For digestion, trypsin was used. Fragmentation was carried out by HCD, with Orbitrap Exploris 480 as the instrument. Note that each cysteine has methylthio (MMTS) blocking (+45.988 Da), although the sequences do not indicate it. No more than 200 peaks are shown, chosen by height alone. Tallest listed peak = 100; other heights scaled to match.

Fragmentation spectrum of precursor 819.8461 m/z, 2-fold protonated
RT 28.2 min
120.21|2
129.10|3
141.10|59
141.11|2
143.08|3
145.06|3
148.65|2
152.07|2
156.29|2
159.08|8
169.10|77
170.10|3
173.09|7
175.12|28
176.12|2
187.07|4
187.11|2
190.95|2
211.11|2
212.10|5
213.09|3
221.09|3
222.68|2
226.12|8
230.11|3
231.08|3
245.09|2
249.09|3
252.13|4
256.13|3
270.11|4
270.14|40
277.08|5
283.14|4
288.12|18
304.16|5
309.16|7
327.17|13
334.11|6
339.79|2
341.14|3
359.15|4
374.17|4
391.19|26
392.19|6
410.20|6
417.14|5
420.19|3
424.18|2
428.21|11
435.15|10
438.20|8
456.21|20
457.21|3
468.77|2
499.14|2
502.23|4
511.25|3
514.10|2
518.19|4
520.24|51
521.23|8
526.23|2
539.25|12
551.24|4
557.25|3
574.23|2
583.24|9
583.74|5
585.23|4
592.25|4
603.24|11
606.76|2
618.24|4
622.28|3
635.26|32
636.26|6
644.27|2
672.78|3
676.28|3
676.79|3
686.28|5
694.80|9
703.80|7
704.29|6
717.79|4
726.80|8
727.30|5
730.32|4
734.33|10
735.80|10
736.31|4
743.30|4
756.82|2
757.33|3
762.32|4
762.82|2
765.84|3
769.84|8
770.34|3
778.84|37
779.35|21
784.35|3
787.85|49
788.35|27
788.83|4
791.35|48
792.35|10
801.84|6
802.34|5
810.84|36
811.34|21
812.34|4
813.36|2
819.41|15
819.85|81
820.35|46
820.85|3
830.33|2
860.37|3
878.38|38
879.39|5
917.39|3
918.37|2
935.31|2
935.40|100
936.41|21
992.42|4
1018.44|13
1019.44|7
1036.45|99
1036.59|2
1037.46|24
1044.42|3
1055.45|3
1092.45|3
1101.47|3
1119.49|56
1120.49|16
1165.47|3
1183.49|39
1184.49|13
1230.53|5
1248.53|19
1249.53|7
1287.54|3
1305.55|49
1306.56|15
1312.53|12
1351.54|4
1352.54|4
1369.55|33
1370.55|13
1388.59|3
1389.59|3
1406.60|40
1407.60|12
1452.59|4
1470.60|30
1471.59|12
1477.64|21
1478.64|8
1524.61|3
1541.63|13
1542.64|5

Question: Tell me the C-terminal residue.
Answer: R, that is, arginine.

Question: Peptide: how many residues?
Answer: The peptide is 16 residues long.

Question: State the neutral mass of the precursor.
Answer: With 1.00728 as the proton mass, (m/z − 1.00728) × 2 = 1637.678 Da.

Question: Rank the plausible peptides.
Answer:
1) PATGEM[Oxidation]TGSGVDESER: 99%

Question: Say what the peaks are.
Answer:
| m/z | ion |
|---|---|
| 141.10 | a2 |
| 145.06 | GS internal |
| 159.08 | TG internal |
| 169.10 | b2 |
| 170.10 | b2+i |
| 173.09 | AT internal |
| 175.12 | y1 |
| 176.12 | y1+i |
| 187.07 | GE internal |
| 212.10 | ATG-18 internal |
| 221.09 | M[Oxidation]T-28 internal |
| 230.11 | ATG internal |
| 231.08 | M[Oxidation]T-18 internal |
| 249.09 | M[Oxidation]T internal |
| 252.13 | b3-18 |
| 270.11 | TGE-18 internal |
| 270.14 | b3 |
| 277.08 | EM[Oxidation] internal |
| 288.12 | TGE internal |
| 304.16 | y2 |
| 309.16 | b4-18 |
| 327.17 | b4 |
| 334.11 | GEM[Oxidation] internal |
| 359.15 | ATGE internal |
| 374.17 | y3-17 |
| 391.19 | y3 |
| 392.19 | y3+i |
| 428.21 | a5 |
| 435.15 | TGEM[Oxidation] internal |
| 438.20 | b5-18 |
| 456.21 | b5 |
| 457.21 | b5+i |
| 502.23 | y4-18 |
| 520.24 | y4 |
| 521.23 | y4+i |
| 539.25 | b6-64 |
| 583.24 | y11-18(2+) |
| 583.74 | y11-18(2+)+i |
| 585.23 | b6-18 |
| 592.25 | y11(2+) |
| 603.24 | b6 |
| 618.24 | y5-17 |
| 635.26 | y5 |
| 636.26 | y5+i |
| 676.28 | y13-18(2+) |
| 686.28 | b7-18 |
| 703.80 | y14-64(2+) |
| 704.29 | b7 |
| 726.80 | y14-18(2+) |
| 727.30 | y14-18(2+)+i |
| 734.33 | y6 |
| 735.80 | y14(2+) |
| 743.30 | b8-18 |
| 762.32 | y15-18(2+) |
| 762.82 | y15-18(2+)+i |
| 784.35 | b9-64 |
| 787.85 | precursor-64(2+) |
| 788.35 | precursor-64(2+)+i |
| 791.35 | y7 |
| 792.35 | y7+i |
| 810.84 | precursor-18(2+) |
| 811.34 | precursor-18(2+)+i |
| 819.85 | precursor(2+) |
| 820.35 | precursor(2+)+i |
| 820.85 | precursor(2+)+2i |
| 830.33 | b9-18 |
| 860.37 | y8-18 |
| 878.38 | y8 |
| 879.39 | y8+i |
| 917.39 | y9-18 |
| 918.37 | y9-17 |
| 935.40 | y9 |
| 936.41 | y9+i |
| 1018.44 | y10-18 |
| 1019.44 | y10-18+i |
| 1036.45 | y10 |
| 1037.46 | y10+i |
| 1119.49 | y11-64 |
| 1120.49 | y11-64+i |
| 1165.47 | y11-18 |
| 1183.49 | y11 |
| 1184.49 | y11+i |
| 1248.53 | y12-64 |
| 1249.53 | y12-64+i |
| 1305.55 | y13-64 |
| 1306.56 | y13-64+i |
| 1312.53 | y12 |
| 1351.54 | y13-18 |
| 1352.54 | y13-18+i |
| 1369.55 | y13 |
| 1370.55 | y13+i |
| 1406.60 | y14-64 |
| 1407.60 | y14-64+i |
| 1452.59 | y14-18 |
| 1470.60 | y14 |
| 1471.59 | y14+i |
| 1477.64 | y15-64 |
| 1478.64 | y15-64+i |
| 1524.61 | y15-17 |
| 1541.63 | y15 |
| 1542.64 | y15+i |

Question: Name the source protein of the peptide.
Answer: Uncharacterized protein (Mp_3g11830, A0AAF6AZU5), residues 2 to 17; it is shared, with other genes numbering 1.

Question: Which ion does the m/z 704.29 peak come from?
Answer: The peak at m/z 704.29 is b7: the first 7 residues (PATGEMT), charge 1+.

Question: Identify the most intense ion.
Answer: m/z 935.40 is y9: the last 9 residues (GSGVDESER), charge 1+.

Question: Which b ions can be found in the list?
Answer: b2, b3, b4, b5, b6 and b7.